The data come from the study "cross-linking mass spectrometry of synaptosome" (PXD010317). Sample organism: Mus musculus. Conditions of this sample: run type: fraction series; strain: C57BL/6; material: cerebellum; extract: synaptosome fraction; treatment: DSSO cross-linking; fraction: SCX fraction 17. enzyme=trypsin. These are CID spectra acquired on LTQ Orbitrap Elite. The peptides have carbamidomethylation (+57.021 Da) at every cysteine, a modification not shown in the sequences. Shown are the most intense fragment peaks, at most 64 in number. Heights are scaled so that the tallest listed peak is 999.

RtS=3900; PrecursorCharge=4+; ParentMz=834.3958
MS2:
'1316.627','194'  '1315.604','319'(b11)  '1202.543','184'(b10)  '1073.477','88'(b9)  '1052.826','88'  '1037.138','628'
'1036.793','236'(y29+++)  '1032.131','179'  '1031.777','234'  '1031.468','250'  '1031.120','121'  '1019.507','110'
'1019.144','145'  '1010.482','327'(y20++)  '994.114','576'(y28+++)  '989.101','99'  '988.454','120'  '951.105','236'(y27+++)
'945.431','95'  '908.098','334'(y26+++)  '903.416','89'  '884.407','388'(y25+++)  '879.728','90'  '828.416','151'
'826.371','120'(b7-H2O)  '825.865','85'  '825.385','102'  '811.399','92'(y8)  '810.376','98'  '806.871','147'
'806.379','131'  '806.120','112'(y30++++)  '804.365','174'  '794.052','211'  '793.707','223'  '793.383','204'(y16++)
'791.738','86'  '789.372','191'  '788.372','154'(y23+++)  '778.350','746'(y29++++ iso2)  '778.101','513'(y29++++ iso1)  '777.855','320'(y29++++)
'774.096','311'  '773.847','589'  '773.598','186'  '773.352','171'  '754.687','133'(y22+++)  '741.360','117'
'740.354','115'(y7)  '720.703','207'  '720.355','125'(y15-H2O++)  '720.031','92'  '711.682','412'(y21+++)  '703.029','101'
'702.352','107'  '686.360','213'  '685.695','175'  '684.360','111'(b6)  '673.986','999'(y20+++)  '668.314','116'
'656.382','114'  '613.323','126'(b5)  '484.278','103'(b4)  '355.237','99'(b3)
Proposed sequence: ILQEEACQTEIPEHAQTASTASQAGAGGHWR
How sure: 90%
Modifications: only the fixed ones; Chemical formula: C139H216N44O50S; Calculated monoisotopic mass: 3333.5433 Da; Error: +3.2 ppm; Matched intensity: 52%; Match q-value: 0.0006; From protein: G protein regulated inducer of neurite outgrowth 2 (Gprin2, A0A2I3BRN2); Location: 61-91; Protein's organism: Mus musculus; Neutral mass: 3333.554 Da